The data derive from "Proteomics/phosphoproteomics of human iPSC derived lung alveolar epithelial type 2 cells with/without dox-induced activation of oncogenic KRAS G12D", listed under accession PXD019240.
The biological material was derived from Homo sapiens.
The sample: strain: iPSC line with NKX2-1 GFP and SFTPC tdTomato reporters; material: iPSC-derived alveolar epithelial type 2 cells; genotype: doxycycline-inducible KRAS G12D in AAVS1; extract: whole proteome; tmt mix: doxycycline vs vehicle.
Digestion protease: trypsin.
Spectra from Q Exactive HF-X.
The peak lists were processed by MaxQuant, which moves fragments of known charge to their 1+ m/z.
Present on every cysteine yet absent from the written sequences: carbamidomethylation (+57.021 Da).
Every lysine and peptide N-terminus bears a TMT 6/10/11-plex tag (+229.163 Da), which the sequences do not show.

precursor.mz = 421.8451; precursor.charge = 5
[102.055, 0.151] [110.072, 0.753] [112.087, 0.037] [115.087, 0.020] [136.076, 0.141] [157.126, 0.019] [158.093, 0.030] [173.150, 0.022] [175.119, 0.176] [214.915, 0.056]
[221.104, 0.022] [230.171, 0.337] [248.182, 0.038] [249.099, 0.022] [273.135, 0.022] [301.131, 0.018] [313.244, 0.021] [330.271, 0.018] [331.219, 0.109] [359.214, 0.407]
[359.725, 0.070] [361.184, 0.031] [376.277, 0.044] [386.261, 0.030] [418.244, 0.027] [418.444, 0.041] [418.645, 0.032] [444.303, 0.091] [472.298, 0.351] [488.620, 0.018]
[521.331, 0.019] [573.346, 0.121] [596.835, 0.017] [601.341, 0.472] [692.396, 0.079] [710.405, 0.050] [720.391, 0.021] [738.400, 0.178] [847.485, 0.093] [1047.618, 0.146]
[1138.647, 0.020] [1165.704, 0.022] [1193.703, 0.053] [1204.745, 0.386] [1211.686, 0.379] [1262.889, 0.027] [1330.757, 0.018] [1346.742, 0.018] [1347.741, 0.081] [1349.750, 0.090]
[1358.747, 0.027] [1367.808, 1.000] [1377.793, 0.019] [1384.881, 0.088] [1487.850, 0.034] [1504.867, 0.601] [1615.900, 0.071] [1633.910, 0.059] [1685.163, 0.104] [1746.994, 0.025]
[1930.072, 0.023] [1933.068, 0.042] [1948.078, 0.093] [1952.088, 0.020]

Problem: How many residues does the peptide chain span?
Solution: It has 11 residues.

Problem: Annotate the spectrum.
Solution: 1367.808 (y7+), 110.072 (imm. H), 1504.867 (y8+), 601.341 (b3+), 359.214 (b1+), 1204.745 (y6+), 472.298 (b2+), 230.171 (tag ion), 738.400 (b4+), 175.119 (y1+), 102.055 (imm. E), 136.076 (imm. Y), 573.346 (a3+), 331.219 (a1+), 847.485 (y5+), 444.303 (a2+), 1615.900 (y9-H2O+), 359.725 (y4++), 1633.910 (y9+), 710.405 (a4+), 418.444 (precursor-NH3^5), 112.087 (imm. R-NH3), 1487.850 (y8-NH3+), 418.645 (precursor-NH3^5 isotope), 361.184 (y3+), 158.093 (y1-NH3+), 418.244 (precursor-H2O^5), 1746.994 (y10+), 273.135 (HY-CO internal), 720.391 (b4-H2O+), 521.331 (YK internal), 301.131 (HY internal)

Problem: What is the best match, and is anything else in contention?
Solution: ELEHYKEKGER
P(correct): 99%

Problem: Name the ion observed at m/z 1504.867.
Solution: The peak at m/z 1504.867 is y8+: the last 8 residues (HYKEKGER), charge 1+.

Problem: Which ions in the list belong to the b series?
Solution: b1, b2, b3 and b4.